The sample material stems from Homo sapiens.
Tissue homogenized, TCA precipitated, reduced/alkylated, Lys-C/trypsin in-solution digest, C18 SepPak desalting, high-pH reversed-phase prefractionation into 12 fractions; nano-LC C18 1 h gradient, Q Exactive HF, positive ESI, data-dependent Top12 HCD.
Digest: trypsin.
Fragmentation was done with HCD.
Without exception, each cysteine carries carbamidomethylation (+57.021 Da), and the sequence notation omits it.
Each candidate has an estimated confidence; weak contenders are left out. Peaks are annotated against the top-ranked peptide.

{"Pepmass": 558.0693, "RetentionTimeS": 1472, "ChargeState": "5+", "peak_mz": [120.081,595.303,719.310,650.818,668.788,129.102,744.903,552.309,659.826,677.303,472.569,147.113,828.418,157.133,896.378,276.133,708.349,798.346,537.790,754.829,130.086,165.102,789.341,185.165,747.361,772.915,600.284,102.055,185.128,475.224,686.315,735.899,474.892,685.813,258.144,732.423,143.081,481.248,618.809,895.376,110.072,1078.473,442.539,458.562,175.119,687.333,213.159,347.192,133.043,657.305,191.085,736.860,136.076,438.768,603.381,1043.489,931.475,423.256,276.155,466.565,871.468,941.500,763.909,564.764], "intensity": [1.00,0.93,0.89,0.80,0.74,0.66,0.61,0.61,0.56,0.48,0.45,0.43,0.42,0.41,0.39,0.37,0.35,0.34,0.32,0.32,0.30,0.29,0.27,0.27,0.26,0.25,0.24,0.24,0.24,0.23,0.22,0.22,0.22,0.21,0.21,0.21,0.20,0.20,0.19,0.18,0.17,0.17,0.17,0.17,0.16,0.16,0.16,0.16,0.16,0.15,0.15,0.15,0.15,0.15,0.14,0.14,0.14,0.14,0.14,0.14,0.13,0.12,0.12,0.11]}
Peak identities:
Imm-E: 102.055
Imm-H: 110.072
Imm-F: 120.081
y1-H2O: 129.102
y1-NH3: 130.086
Imm-C(cam): 133.043
y1: 147.113
internal IA-CO: 157.133
internal IA: 185.128
y2-H2O: 258.144
b2: 276.133
y2: 276.155
y3: 347.192
y12^3: 472.569
y8^2: 481.248
y9^2: 537.790
b9^2: 564.764
y10^2: 595.303
b10^2: 600.284
y11-H2O^2: 650.818
b11^2: 657.305
y11^2: 659.826
b12-NH3^2: 677.303
b12^2: 685.813
b12^2 isotope: 686.315
y12^2: 708.349
y13^2: 736.860
Call: FQGIKHECQANGPEDLNRACIAEK with an M+1 precursor - confident, 99%
PTMs: only the fixed ones | Monoisotopic mass: 2784.3072 Da | Intensity explained: 50% | Cleavages seen: 12 of 23 | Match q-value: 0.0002 | Protein match: Destrin (DSTN, P60981) | Location: 128-151 | Organism: Homo sapiens | Residues the ladder does not order: F1-Q2, G3-Q9, N17-I21